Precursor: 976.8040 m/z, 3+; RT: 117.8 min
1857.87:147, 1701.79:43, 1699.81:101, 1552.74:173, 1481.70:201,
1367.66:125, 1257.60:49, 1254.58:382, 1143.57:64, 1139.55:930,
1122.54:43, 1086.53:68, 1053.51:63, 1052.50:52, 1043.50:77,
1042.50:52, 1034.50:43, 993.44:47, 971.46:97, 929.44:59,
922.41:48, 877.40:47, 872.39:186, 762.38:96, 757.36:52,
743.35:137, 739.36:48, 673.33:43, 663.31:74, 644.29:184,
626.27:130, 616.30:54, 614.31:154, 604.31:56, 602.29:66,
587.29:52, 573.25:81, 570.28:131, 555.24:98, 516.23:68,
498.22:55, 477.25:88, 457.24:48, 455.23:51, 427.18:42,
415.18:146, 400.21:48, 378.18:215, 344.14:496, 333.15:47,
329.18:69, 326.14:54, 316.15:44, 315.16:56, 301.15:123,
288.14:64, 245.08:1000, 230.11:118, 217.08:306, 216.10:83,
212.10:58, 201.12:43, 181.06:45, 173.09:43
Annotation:
- y3 +C[+57.0215]AK, 378.18
- y4 +V, 477.25
- y5 +H, 614.31
- y6 +E, 743.35
- y7 +E, 872.39
- y8 +V, 971.46
- y9 +A, 1042.50
- y10 +P, 1139.55
- y10²⁺, 570.28
- y11 +D, 1254.58
- y12 +I, 1367.66
- y13 +N, 1481.70
- y14 +A, 1552.74
- y15 +F, 1699.81
- y17 +GT, 1857.87
- y17²⁺, 929.44
- y21²⁺, 1086.53
- b2 +DE, 245.08
- b3 +V, 344.14
- b4 +A, 415.18
- b5 +T, 516.23
- b6 +G, 573.25
- b7 +A, 644.29
- b8 +I, 757.36
- y2-NH3, 201.12
- b3-H2O, 326.14
- b5-H2O, 498.22
- b6-H2O, 555.24
- b7-H2O, 626.27
- b8-H2O, 739.36
- a2, 217.08
- a3, 316.15
- int(AT), 173.09
- int(ATG-H2O), 212.10
- int(SGA), 216.10
- int(ATG), 230.11
- int(ATGA), 301.15
- int(SGAV), 315.16
- int(VATG), 329.18
- int(FAN), 333.15
- int(PAVEEH), 663.31
Peptide call: DEVATGAISGAVGTFANIDPAVEEHVC[+57.0215]AK
Reliability: confident
Molecular formula: C125H198N34O45S
Theoretical neutral mass: 2927.3971 Da
Explained intensity: 84%
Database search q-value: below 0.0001
Protein match: Adenylosuccinate lyase (purB, Q5LR27)
Residues: 176-204
Precursor neutral mass: 2927.390 Da

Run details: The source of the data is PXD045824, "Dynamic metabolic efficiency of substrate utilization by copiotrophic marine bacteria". Species listed for the study: Alteromonas macleodii and Ruegeria pomeroyi DSS-3. Two copiotrophic marine bacteria, Ruegeria pomeroyi DSS-3 and Alteromonas macleodii MIT1002, were grown in batch culture on glucose, acetate, or both at equal carbon equivalents. Growth, uptake, respiration and gene and protein expression were followed through the growth cycle to understand determinants of bacterial growth and carbon use efficiency. Proteomes of biological triplicates were measured by label-free LC-MS/MS. Sample conditions: strain: DSS-3; material: cells; medium: acetate. Digestion of the proteins employed trypsin. Note that the instrument was Orbitrap Fusion.